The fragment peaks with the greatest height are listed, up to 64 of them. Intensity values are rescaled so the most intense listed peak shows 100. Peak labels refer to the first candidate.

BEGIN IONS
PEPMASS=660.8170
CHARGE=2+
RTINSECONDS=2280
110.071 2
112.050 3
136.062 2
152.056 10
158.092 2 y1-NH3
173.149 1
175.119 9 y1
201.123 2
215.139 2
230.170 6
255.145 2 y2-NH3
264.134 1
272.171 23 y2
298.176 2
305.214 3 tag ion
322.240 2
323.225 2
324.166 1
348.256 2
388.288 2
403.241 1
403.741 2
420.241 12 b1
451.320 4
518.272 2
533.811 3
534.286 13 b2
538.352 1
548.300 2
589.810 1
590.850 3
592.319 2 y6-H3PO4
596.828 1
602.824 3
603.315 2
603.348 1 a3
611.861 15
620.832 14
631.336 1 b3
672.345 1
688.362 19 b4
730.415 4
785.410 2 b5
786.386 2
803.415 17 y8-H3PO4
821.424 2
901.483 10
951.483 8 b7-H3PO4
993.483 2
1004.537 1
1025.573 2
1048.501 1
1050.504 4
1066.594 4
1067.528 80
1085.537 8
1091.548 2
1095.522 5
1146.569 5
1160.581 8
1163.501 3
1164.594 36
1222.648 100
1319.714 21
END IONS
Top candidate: [TMTpro]-DNPGPPS[Phospho]PR
Assignment confidence: 0.99
Formula: C47[13C]7H87N14[15N]2O20P
Monoisotopic mass: 1319.6196 Da
Precursor mass error: -0.1 ppm
Matched intensity: 22%
Source protein: TRIO and F-actin-binding protein (Triobp, Q99KW3)
Position in protein: 549-557
Organism: Mus musculus
Neutral mass: 1319.619 Da

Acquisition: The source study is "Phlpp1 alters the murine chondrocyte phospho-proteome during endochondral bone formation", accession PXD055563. Species sampled: Mus musculus. Sample details: material: chondrocytes; extract: phosphopeptide enriched (Fe-NTA); fraction: 05. Cleavage enzyme: trypsin. Data were collected on Orbitrap Fusion Lumos.